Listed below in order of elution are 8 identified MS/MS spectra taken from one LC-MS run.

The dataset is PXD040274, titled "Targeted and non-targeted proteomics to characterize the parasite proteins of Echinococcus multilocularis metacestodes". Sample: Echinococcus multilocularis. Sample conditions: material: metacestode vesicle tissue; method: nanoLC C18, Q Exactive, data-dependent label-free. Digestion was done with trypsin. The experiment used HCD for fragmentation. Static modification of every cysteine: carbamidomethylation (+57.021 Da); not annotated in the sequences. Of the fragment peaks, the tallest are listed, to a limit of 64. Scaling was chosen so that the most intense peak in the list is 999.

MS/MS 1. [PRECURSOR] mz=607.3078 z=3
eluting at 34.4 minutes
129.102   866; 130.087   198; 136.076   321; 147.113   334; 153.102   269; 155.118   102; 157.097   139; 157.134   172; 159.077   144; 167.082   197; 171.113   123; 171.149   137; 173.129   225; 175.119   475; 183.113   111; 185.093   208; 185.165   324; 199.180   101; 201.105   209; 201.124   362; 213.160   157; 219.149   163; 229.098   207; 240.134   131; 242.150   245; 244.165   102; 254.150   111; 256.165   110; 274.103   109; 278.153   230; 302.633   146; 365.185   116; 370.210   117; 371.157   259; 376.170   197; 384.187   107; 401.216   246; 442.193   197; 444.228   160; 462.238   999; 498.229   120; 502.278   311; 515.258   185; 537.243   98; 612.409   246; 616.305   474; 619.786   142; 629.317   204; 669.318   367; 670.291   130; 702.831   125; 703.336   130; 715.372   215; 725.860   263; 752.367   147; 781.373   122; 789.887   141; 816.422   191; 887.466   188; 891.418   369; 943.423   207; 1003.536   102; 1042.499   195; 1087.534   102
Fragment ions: 175.119: y1, 242.150: b3, 370.210: b4, 384.187: y3-NH3, 401.216: y3, 442.193: internal-TNPE, 498.229: y4-NH3, 515.258: y4, 616.305: y5, 619.786: y11++, 669.318: y12++, 715.372: y6, 725.860: y13++, 781.373: y14-NH3++, 789.887: y14++, 816.422: y7, 891.418: b9, 1087.534: b11-H2O
Putative peptide: AGIQIVGDDLTVTNPER, carrying a sodium ion in place of a proton (+21.982 Da) at an undetermined site
Conf.: 0.90
Other contenders: none close
Species: Echinococcus multilocularis
Neutral mass: 1818.902 Da

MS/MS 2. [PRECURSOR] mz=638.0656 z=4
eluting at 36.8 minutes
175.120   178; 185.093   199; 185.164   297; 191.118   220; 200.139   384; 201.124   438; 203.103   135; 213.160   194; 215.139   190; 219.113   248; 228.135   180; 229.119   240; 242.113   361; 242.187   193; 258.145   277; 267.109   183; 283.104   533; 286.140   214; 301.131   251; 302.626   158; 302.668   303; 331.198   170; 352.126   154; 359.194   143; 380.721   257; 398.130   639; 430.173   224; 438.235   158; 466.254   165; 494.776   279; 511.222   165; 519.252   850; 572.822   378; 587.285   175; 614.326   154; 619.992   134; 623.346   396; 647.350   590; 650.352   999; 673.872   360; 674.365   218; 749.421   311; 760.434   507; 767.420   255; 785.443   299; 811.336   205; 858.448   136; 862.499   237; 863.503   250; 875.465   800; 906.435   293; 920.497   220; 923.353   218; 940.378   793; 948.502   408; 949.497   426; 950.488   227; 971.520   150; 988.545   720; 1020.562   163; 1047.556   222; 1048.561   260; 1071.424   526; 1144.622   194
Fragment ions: 185.093: internal-TT-H2O, 185.164: internal-VI-CO, 201.124: internal-DL-CO, 203.103: internal-TT, 213.160: internal-VI, 215.139: internal-IT, 229.119: internal-DL, 242.187: internal-LK, 258.145: internal-TGV, 267.109: internal-HE, 283.104: b3-H2O, 301.131: internal-YH, 359.194: internal-TTGV, 380.721: y7++, 398.130: b4-H2O, 430.173: internal-YHE, 438.235: y8++, 494.776: y9++, 511.222: b5-H2O, 519.252: y5, 572.822: y11++, 623.346: y12++, 647.350: y6, 673.872: y13++, 760.434: y7, 811.336: b7-H2O, 875.465: y8, 940.378: b8-H2O, 971.520: y9-NH3, 988.545: y9, 1071.424: b9-H2O
Putative peptide: EGNDLYHEMITTGVIDLKGNNSK isolated at M+1
Conf.: 0.90
Other contenders: none close
Formula: C108H174N30O39S
Theoretical neutral mass: 2547.2275 Da
Species: Echinococcus multilocularis
Neutral mass: 2548.233 Da (M+1 peak)

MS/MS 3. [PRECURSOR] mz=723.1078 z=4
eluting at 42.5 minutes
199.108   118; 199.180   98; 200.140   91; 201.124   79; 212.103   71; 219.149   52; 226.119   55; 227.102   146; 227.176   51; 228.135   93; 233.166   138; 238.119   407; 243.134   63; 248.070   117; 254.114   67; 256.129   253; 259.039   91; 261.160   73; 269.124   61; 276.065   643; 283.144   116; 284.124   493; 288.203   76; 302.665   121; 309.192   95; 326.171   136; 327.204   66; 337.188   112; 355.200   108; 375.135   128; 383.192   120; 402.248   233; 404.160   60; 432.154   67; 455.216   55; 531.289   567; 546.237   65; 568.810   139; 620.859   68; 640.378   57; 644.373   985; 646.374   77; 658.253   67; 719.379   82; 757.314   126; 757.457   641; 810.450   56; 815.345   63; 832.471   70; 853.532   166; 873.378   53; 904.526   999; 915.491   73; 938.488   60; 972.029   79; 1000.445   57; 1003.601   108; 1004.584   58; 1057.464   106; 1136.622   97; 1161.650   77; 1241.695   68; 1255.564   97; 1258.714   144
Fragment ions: 199.108: internal-PT, 199.180: internal-LL-CO, 200.140: internal-NL-CO, 201.124: internal-TV, 227.102: internal-PE, 227.176: internal-LL, 228.135: internal-NL, 233.166: internal-FL-CO, 238.119: internal-TPG-H2O, 243.134: internal-LE, 248.070: a2, 256.129: internal-TPG, 261.160: internal-FL, 276.065: b2, 284.124: internal-GPE, 288.203: y2, 326.171: internal-PEV, 355.200: internal-PGTV, 375.135: b3, 383.192: internal-VGPE, 402.248: y3, 404.160: a4, 432.154: b4, 455.216: internal-PEVE, 531.289: y4, 620.859: y11-H2O++, 644.373: y5, 658.253: b6, 757.314: b7, 757.457: y6, 815.345: b15++, 904.526: y7, 1003.601: y8, 1057.464: b20-NH3++, 1161.650: y10, 1241.695: y11-NH3, 1258.714: y11
Putative peptide: DCVGPEVEAACKDPTPGTVFLLENLR isolated at M+2
Conf.: 0.99
Other contenders: none close
Formula: C124H199N33O42S2
Theoretical neutral mass: 2886.3892 Da
Species: Echinococcus multilocularis
Neutral mass: 2888.402 Da (M+2 peak)

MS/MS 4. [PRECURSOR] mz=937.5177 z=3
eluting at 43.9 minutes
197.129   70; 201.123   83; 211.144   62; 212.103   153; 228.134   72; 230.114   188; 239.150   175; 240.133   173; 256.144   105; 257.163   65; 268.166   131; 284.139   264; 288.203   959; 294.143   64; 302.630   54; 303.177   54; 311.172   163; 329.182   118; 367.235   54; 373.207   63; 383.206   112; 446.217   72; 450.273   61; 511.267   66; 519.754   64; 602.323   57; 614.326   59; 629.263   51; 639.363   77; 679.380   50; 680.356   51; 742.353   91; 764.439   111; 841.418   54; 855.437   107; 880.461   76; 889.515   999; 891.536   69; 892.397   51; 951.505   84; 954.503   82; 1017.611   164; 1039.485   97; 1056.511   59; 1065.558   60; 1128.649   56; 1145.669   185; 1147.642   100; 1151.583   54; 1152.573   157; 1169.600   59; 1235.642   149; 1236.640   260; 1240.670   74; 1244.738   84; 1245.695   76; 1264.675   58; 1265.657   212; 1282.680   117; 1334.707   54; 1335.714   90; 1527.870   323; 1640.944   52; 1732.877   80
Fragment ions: 201.123: internal-TV, 211.144: internal-IP, 212.103: b2-H2O, 228.134: internal-VQ, 230.114: b2, 256.144: internal-PW-CO, 257.163: internal-QK, 284.139: internal-PW, 288.203: y2, 311.172: b3-H2O, 329.182: b3, 383.206: internal-PWV, 446.217: b9-H2O++, 511.267: internal-PWVQ, 519.754: b10-H2O++, 602.323: internal-PIIYD, 639.363: internal-PWVQK, 679.380: y5, 764.439: y12++, 889.515: y7, 1017.611: y8, 1039.485: b10-NH3, 1056.511: b10, 1128.649: y9-NH3, 1145.669: y9, 1151.583: b11-H2O, 1152.573: b11-NH3, 1169.600: b11, 1244.738: y10, 1264.675: b12-H2O, 1265.657: b12-NH3, 1282.680: b12, 1527.870: y12, 1640.944: y13
Putative peptide: QTVVGEGTHFIIPWVQKPIIYDIR isolated at M+1
Conf.: 0.99
Other contenders: none close
Formula: C133H205N33O34
Theoretical neutral mass: 2808.5327 Da
Species: Echinococcus multilocularis
Neutral mass: 2809.531 Da (M+1 peak)

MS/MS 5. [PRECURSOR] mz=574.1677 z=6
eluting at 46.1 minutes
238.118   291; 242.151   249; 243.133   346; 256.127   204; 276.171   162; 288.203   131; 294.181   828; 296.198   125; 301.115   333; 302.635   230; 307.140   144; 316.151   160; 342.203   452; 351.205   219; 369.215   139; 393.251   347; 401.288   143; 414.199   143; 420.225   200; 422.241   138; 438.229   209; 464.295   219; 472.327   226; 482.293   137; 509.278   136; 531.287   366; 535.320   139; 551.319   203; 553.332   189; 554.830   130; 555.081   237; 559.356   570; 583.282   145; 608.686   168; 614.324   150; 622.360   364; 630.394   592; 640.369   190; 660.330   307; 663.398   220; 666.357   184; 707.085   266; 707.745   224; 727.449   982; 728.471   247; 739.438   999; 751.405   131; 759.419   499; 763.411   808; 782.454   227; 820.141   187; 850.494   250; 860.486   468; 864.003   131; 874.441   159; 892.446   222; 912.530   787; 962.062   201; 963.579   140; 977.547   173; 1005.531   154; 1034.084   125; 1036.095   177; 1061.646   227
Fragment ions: 238.118: b3-H2O, 256.127: b3, 276.171: y2-H2O, 294.181: y2, 316.151: internal-SID, 342.203: internal-IDL, 351.205: b4-H2O, 369.215: b4, 393.251: y3, 464.295: b5-H2O, 482.293: b5, 535.320: b6-H2O, 553.332: b6, 622.360: b7-H2O, 640.369: b7, 663.398: y11++, 666.357: internal-PTRPVD, 707.085: y18+++, 727.449: y12++, 739.438: y19+++, 782.454: y20+++, 820.141: y21+++
Putative peptide: GPTLLASIDLIEPPTRPVDKPLRLPLQDVFK isolated at M+1
Conf.: 0.90
Other contenders: none close
Formula: C159H264N40O44
Theoretical neutral mass: 3437.9650 Da
Neutral mass: 3438.963 Da (M+1 peak)

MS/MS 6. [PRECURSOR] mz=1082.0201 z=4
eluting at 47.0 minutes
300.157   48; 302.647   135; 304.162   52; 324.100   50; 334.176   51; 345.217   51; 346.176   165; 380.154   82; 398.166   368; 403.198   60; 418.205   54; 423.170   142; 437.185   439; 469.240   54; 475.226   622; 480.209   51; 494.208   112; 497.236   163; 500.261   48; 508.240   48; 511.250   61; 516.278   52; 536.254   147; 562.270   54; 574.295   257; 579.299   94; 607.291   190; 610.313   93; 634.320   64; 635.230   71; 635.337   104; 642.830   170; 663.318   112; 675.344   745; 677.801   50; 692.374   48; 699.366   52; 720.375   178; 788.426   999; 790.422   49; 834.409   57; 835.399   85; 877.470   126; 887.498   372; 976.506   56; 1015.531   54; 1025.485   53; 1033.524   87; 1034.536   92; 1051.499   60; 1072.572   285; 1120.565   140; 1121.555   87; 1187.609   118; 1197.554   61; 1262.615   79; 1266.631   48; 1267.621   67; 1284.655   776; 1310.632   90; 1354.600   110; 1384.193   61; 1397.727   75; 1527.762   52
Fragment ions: 300.157: internal-ALD, 304.162: y2, 324.100: internal-CY, 334.176: internal-YVA, 398.166: internal-PDGQ, 418.205: y3, 423.170: internal-CYV, 437.185: b3, 475.226: y4, 494.208: internal-CYVA, 497.236: internal-PDGQV, 536.254: b4, 574.295: y5, 579.299: a5, 607.291: b5, 634.320: y12-NH3++, 642.830: y12++, 675.344: y6, 720.375: b6, 788.426: y7, 835.399: b7, 887.498: y8, 1072.572: y10, 1187.609: y11, 1267.621: y12-NH3, 1284.655: y12, 1354.600: b11, 1397.727: y13
Putative peptide: LCYVALDFENEMATAATSSSLEKTYELPDGQVITVGNER isolated at M+3
Conf.: 0.90
Other contenders: none close
Formula: C186H293N47O67S2
Theoretical neutral mass: 4321.0406 Da
Neutral mass: 4324.051 Da (M+3 peak)

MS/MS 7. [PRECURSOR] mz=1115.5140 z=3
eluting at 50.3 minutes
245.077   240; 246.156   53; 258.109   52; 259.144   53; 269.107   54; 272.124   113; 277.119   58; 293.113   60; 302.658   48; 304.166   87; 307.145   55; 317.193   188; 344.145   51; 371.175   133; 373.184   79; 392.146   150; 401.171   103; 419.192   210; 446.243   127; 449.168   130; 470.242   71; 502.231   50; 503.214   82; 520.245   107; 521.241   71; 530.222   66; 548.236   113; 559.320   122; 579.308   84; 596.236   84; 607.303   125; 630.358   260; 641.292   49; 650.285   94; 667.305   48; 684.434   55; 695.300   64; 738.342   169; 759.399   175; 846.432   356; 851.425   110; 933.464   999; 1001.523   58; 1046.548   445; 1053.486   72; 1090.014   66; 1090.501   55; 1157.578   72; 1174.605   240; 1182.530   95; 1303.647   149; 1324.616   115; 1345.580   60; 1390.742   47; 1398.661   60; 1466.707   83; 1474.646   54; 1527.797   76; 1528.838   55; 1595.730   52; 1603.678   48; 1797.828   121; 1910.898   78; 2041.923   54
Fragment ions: 245.077: internal-DE, 246.156: y2, 258.109: internal-EQ, 269.107: internal-HM, 272.124: internal-GVD, 277.119: internal-EF, 293.113: internal-EY, 304.166: b3, 317.193: y3, 344.145: internal-VDE, 371.175: internal-PLC, 392.146: internal-DEF, 419.192: b4, 470.242: internal-PLCV, 530.222: b5-H2O, 548.236: b5, 559.320: y5, 607.303: internal-PLCVH, 630.358: y6, 667.305: a6, 695.300: b6, 738.342: internal-PLCVHM, 759.399: y7, 846.432: y8, 933.464: y9, 1046.548: y10, 1090.014: y19++, 1157.578: y11-NH3, 1174.605: y11, 1303.647: y12, 1324.616: y23++, 1466.707: y13, 1797.828: y16, 1910.898: y17, 2041.923: y18
Putative peptide: FGVDEFPLCVHMLSDEYEQLSSEALEAAR isolated at M+2
Conf.: 0.99
Other contenders: none close
Formula: C146H220N36O50S2
Theoretical neutral mass: 3341.5220 Da
Species: Echinococcus multilocularis
Neutral mass: 3343.520 Da (M+2 peak)

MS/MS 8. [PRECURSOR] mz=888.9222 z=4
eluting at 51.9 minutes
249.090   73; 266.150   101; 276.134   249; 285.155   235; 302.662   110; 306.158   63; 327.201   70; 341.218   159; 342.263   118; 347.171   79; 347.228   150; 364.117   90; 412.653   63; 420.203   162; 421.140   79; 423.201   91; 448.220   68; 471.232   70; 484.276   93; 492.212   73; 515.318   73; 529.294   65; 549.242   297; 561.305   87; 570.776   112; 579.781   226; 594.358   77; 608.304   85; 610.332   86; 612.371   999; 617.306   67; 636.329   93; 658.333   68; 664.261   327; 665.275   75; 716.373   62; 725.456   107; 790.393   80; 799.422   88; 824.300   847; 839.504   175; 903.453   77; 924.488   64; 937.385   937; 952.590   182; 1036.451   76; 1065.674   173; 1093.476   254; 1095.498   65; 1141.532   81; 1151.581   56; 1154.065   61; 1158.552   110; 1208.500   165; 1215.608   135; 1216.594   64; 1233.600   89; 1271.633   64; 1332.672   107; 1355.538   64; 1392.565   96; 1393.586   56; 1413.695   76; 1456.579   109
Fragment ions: 249.090: internal-TM[Oxidation], 276.134: internal-FQ, 285.155: b3, 306.158: y2, 341.218: internal-VVAA, 347.171: internal-AFQ, 364.117: internal-TM[Oxidation]D, 412.653: y6++, 420.203: y3, 421.140: internal-TM[Oxidation]DG, 423.201: internal-FQF, 448.220: b4, 549.242: y4, 561.305: b5, 608.304: b11-H2O++, 617.306: b11++, 658.333: b12-NH3++, 716.373: b13++, 824.300: y6, 903.453: b8, 937.385: y7, 1036.451: y8, 1093.476: y9, 1208.500: y10, 1215.608: b11-H2O, 1233.600: b11, 1332.672: b12, 1355.538: y11, 1456.579: y12
Putative peptide: GVQYLNDIKDSVVAAFQFVTM[Oxidation]DGVLCDENMR isolated at M+2
Conf.: 0.95
Other contenders: none close
Formula: C153H240N40O51S3
Theoretical neutral mass: 3549.6578 Da
Species: Echinococcus multilocularis
Neutral mass: 3551.660 Da (M+2 peak)